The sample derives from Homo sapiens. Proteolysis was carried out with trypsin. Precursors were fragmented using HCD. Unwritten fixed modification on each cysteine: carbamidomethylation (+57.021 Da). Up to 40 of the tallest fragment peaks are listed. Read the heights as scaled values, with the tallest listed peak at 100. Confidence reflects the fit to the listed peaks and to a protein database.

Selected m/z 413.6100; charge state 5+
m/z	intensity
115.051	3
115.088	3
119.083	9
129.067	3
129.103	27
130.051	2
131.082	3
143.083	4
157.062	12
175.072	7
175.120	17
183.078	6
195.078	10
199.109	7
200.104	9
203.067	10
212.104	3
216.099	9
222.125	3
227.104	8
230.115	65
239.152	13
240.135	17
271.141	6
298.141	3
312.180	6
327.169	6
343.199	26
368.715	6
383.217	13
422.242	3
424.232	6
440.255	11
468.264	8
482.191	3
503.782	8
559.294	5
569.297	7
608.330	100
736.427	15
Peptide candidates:
- TQIPEASDSQ[Deamidated]AAQKPQAHR, probability 95%
Modifications: deamidation on Q10
Calculated monoisotopic mass: 2063.0032 Da
Error: +5.0 ppm
Bonds covered: 11 of 18
Protein match: Putative uncharacterized protein ZNF436-AS1 (ZNF436-AS1, Q8NC38)
Location: 93-111
Protein's organism: Homo sapiens
Observed mass: 2063.014 Da
Order taken from the database: T1-Q2, A6-Q10, A12-Q13, P15-Q16
Fragment annotation: 115.088 internal AA-CO; 143.083 internal AA; 175.072 internal SD-CO; 175.120 y1; 199.109 internal PE-CO; 200.104 internal AQ; 203.067 internal SD; 212.104 b2-H2O; 227.104 internal PE; 230.115 b2; 271.141 internal AAQ; 298.141 internal PEA; 312.180 y2; 343.199 b3; 368.715 y6++; 383.217 y3; 422.242 b4-H2O; 424.232 y7-NH3++; 440.255 b4; 468.264 y8++; 503.782 y9++; 569.297 b5; 608.330 y5; 736.427 y6